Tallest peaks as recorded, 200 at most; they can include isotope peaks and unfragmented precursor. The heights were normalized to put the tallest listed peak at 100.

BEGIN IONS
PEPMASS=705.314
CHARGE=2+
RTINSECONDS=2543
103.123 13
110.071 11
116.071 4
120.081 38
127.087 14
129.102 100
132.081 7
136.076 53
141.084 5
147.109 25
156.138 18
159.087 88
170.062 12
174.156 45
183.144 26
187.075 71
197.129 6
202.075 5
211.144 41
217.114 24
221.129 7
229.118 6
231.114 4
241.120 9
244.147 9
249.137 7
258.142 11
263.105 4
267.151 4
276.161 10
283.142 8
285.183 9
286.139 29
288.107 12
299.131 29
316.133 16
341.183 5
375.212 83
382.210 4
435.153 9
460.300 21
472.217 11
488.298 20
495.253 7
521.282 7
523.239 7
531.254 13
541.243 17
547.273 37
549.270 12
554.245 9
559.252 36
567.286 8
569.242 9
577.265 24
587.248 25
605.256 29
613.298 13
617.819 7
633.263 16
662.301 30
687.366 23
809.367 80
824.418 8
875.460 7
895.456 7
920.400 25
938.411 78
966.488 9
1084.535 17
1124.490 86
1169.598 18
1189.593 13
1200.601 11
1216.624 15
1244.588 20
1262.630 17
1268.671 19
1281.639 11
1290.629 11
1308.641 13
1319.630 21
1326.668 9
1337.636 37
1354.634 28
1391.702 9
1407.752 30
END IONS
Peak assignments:
mz,ion
120.081,immonium F
129.102,y1-H2O
258.142,a3
286.139,b3
435.153,internal FDGD
472.217,b4
547.273,y5
662.301,y6
809.367,y7
920.400,y8-H2O
938.411,y8
1124.490,y9
Best match: DAVWEFDGDVEK (confident, 99%)
Formula: C63H88N14O23 | Intensity explained: 29% | Bond coverage: 5 of 11 | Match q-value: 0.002 | Measured neutral mass: 1408.613 Da

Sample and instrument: Digestion was done with trypsin.